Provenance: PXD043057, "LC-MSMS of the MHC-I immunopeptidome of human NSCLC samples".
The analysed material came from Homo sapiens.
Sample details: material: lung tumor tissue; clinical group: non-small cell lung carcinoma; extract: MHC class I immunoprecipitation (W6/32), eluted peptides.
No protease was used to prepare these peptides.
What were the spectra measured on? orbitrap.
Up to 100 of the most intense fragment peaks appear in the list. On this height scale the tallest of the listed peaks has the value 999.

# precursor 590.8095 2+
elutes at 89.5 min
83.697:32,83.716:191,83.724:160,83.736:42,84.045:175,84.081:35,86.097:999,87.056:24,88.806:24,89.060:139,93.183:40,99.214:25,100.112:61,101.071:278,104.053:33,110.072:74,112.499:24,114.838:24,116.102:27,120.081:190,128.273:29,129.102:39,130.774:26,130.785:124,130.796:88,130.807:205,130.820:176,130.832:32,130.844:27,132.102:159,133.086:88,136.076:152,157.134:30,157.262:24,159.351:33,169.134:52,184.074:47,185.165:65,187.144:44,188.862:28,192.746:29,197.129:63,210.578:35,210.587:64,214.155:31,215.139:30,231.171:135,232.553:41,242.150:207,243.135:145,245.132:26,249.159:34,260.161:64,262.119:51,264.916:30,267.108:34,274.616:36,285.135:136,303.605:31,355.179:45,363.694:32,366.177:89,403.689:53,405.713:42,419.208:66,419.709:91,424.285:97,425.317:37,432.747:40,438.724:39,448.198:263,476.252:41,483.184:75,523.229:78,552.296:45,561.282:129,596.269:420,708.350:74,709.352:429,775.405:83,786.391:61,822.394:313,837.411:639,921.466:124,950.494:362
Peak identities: 84.05 [imm(Q-NH3)], 86.10 [imm(L/I)], 87.06 [imm(N)], 101.07 [imm(Q)], 110.07 [imm(H)], 120.08 [imm(F)], 132.10 [y1], 136.08 [imm(Y)], 242.15 [y2-H2O], 243.14 [y2-NH3], 260.16 [y2], 285.14 [b2], 448.20 [b3], 561.28 [b4], 708.35 [b5], 822.39 [b6], 921.47 [b7]
Proposed sequence: FHYIFNVQL
Match probability: 0.99
Chemical formula: C59H81N13O13
Mass error: -2.7 ppm
Share of listed intensity explained: 39%
Backbone bonds with an ion: 7 of 8
Taxon: Homo sapiens
Measured neutral mass: 1179.604 Da
Likely interfering peptide: THDELIQLVL, 2+, precursor 590.83. Ions: 231.17 [y2], 483.18 [b4], 596.27 [b5], 709.35 [b6], 837.41 [b7], 950.49 [b8]